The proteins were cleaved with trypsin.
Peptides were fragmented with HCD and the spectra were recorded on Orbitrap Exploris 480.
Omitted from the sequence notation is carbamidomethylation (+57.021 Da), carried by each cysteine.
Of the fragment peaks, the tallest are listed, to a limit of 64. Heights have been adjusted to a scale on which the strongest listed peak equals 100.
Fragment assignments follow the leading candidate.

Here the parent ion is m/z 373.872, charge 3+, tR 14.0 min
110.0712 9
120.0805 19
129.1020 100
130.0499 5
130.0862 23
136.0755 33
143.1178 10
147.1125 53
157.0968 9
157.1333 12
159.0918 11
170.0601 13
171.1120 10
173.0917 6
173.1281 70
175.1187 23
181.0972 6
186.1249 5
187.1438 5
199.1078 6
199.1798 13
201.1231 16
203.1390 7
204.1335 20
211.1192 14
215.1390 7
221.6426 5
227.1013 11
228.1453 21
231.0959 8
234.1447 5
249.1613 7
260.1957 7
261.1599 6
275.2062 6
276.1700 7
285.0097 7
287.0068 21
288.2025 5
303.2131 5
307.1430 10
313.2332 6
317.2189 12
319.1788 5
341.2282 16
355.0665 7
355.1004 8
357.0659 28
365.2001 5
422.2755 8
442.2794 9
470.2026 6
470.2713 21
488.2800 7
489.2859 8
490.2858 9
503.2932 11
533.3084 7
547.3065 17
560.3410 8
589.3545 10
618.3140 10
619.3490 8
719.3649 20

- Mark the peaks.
  m/z 175.1187: y1 +R
m/z 303.2131: y2 +K
m/z 503.2932: y4 +AE
m/z 618.3140: y5 +D
m/z 719.3649: y6 +T
m/z 201.1231: b2 +LS
m/z 173.1281: a2

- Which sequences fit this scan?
    LSSLTDAEKR (99%)